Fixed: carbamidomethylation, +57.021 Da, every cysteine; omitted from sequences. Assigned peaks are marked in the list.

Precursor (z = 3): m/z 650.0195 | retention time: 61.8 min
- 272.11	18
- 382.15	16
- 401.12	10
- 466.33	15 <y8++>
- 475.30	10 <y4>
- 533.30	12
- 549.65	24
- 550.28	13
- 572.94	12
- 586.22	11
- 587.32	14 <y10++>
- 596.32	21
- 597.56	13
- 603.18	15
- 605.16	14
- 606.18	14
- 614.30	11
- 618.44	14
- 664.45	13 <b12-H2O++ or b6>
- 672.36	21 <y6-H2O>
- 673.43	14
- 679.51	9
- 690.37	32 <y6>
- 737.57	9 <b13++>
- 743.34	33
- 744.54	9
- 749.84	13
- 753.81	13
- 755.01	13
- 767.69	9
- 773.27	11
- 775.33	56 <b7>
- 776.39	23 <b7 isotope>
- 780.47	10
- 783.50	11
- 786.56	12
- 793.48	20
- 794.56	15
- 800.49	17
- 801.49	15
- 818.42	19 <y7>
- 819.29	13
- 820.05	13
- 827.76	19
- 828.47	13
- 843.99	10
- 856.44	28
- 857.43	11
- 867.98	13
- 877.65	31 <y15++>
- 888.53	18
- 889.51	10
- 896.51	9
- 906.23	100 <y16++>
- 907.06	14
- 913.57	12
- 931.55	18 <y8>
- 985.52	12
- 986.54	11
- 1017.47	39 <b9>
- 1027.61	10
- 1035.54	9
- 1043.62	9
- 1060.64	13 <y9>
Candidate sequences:
#1 HGVQELE(-h2o)IELQSQLSKK (65%)
#2 HGVQE(-h2o)LEIELQSQLSKK (25%)
Protein match: Keratin, type I cytoskeletal 9 (KRT9, P35527); Protein's organism: Homo sapiens

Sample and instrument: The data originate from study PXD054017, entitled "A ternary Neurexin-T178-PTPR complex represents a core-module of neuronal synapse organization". Species listed for the study: Mus musculus and Rattus norvegicus. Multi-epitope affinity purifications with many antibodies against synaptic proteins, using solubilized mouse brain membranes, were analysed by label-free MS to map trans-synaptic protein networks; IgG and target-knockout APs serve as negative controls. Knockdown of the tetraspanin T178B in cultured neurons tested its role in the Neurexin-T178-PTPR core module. The sample: material: brain membrane fraction; treatment: affinity purification with anti-TAFA2; method: Orbitrap Elite, CID top10. Enzyme: trypsin. Note that fragmentation was by CID. Fragment m/z values are accurate only to about 0.5.